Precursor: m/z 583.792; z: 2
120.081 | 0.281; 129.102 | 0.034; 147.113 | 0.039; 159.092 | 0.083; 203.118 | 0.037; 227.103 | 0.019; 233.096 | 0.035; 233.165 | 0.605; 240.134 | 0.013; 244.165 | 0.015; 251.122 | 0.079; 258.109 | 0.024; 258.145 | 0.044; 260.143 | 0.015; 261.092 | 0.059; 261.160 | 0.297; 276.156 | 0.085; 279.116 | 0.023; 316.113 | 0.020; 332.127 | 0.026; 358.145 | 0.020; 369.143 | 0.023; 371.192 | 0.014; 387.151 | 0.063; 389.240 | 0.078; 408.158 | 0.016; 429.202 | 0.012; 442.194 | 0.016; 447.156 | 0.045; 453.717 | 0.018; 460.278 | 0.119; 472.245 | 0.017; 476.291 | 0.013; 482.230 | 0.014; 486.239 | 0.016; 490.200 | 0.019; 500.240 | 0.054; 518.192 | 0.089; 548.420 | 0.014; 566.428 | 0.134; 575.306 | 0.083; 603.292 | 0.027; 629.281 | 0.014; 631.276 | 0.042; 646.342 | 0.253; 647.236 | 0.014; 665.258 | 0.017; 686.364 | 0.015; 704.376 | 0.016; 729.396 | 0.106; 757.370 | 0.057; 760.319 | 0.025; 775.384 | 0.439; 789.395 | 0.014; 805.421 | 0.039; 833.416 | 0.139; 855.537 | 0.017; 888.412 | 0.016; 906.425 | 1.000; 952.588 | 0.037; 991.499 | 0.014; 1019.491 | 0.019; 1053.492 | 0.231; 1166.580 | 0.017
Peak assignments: {"906.425": "y8", "233.165": "a2", "775.384": "y7", "261.160": "b2", "120.081": "Imm-F", "646.342": "y6", "1053.492": "y9", "460.278": "y4", "276.156": "y2", "575.306": "y5", "251.122": "int FM-28", "389.240": "y3", "387.151": "int EADA", "261.092": "int ME", "757.370": "y7-18", "447.156": "int MEAD", "258.145": "y2-18", "147.113": "y1", "233.096": "int ME-28", "129.102": "y1-18", "332.127": "int MEA", "258.109": "int ADA", "279.116": "int FM", "316.113": "int EAD", "453.717": "y8^2", "1166.580": "precursor", "888.412": "y8-18", "408.158": "int FME", "371.192": "int ADAI", "429.202": "int DAIE"}
Proposed sequence: LFMEADAIEK (very strong, 99%)
Mods: none | Formula: C52H83N11O17S | Monoisotopic mass: 1165.5689 Da | Intensity explained: 78% | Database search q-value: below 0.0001 | Protein: Nardilysin-like isoform X1 (LOC113503180, A0A7E5WKF1) | Location: 1074-1083 | Order taken from the database: none

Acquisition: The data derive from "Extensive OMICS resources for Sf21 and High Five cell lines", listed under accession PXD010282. Species listed for the study: Spodoptera frugiperda and Trichoplusia ni. Recorded for this sample: strain: High Five; material: cells; extract: tryptic peptides, high pH reversed-phase prefractionated; method: MaxQuant Andromeda peak list, HCD FTMS. Enzyme: trypsin. Multiply charged fragments may be listed at their singly charged m/z, since the data were charge-deconvoluted.